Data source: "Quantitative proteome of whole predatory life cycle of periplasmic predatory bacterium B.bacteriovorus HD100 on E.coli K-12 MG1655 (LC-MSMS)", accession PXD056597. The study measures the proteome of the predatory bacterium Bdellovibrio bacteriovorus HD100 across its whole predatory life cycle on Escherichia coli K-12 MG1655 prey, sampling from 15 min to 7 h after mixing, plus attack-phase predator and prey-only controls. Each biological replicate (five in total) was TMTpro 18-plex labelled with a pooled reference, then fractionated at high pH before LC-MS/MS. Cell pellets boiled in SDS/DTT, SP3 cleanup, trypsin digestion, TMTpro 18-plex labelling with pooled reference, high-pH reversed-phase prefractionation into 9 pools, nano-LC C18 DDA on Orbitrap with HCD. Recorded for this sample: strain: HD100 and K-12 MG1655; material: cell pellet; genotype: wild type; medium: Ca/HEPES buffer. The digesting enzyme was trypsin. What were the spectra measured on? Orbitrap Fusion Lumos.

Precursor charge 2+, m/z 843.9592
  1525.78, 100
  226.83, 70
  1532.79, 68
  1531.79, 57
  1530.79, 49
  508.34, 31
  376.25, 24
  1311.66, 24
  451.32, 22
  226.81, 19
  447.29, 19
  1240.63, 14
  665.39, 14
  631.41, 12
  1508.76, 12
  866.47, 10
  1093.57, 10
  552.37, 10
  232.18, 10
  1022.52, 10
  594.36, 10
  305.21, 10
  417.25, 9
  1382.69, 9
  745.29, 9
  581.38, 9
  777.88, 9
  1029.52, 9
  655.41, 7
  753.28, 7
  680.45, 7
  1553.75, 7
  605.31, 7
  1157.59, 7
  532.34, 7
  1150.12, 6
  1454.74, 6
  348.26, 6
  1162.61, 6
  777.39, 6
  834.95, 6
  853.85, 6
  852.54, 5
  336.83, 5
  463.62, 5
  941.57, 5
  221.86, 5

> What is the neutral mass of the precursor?
The calculation (m/z − 1.00728) × 2 returns 1685.904 Da.

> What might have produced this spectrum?
(tmtpro)-AAFASNYQILER 0.99

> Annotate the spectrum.
376.25,b1
1311.66,y11
447.29,b2
1240.63,y10
665.39,b4
866.47,b6
1093.57,y9
1022.52,y8
594.36,b3
305.21,intact tag
417.25,y3
1029.52,b7
1157.59,b8
348.26,a1
834.95,parent-H2O^2

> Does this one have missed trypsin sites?
No missed cleavages.